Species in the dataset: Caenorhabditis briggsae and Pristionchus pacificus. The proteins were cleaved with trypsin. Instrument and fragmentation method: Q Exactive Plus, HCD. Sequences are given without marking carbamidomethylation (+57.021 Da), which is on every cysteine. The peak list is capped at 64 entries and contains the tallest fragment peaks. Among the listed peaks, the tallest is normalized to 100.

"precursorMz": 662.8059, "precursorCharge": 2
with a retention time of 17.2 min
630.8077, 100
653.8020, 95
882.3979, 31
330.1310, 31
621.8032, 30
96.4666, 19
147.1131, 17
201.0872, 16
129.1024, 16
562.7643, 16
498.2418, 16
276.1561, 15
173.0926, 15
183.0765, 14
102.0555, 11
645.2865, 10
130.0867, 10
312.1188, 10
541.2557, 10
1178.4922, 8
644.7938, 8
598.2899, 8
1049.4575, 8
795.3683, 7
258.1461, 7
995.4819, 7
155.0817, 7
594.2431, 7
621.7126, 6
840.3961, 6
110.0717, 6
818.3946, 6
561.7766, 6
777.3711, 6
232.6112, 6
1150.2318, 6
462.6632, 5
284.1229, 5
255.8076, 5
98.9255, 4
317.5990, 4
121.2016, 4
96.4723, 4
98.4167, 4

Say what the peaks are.
147.1131 y1 +K, 276.1561 y2 +E, 795.3683 y6, 882.3979 y7 +S, 995.4819 y8 +L, 498.2418 y8^2, 562.7643 y9^2 +E, 598.2899 y10^2 +A, 201.0872 b2 +EA, 330.1310 b3 +E, 1049.4575 b9, 1178.4922 b10 +E, 129.1024 y1-H2O, 130.0867 y1-NH3, 258.1461 y2-H2O, 183.0765 b2-H2O, 312.1188 b3-H2O, 102.0555 a1, 173.0926 a2, 630.8077 parent-CH4SO^2, 653.8020 parent-H2O^2

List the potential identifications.
EAELSSM(ox)REEK
Match probability: 0.99
Alternatives: -